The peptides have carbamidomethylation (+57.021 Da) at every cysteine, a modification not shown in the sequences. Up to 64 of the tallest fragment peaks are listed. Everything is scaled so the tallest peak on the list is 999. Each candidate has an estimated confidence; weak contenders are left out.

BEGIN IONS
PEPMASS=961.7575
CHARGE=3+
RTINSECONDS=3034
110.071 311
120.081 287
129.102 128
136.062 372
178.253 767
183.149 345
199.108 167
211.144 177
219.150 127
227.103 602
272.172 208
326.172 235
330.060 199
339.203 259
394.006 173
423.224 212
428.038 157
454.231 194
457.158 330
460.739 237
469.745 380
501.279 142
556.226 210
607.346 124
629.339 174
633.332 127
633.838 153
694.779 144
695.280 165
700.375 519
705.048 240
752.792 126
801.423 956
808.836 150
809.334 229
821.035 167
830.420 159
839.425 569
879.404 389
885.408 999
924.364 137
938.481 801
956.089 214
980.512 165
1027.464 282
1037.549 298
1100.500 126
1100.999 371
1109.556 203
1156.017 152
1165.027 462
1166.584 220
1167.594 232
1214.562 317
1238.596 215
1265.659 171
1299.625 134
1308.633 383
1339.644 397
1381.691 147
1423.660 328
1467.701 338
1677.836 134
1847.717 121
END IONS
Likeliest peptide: DDPEVQFSWFVDDVEVHTAQTQPR and a potassium ion in place of a proton (+37.956 Da), position not fixed by the fragments
Match confidence: 0.90
Alternative assignments: none found
Observed mass: 2882.251 Da
Peak annotations: H immonium = 110.071 | F immonium = 120.081 | y2 = 272.172 | int PEV = 326.172 | int PEVQ = 454.231 | b4 = 457.158 | y8-H2O++ = 460.739 | y8++ = 469.745 | y4 = 501.279 | b5 = 556.226 | y5 = 629.339 | y11++ = 633.332 | y11++ isotope = 633.838 | y6 = 700.375 | y7 = 801.423 | y8 = 938.481 | p-NH3+++ = 956.089 | y9 = 1037.549 | y18++ = 1100.500 | y19-NH3++ = 1156.017 | y10 = 1166.584 | y10 isotope = 1167.594 | y11 = 1265.659

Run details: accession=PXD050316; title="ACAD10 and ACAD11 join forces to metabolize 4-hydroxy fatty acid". Source species: Homo sapiens. Sample details: material: cell lysate affinity pull-down; extract: anti-HA pull-down. The proteins had been digested by trypsin. MS instrument: Orbitrap Fusion Lumos | fragmentation: HCD.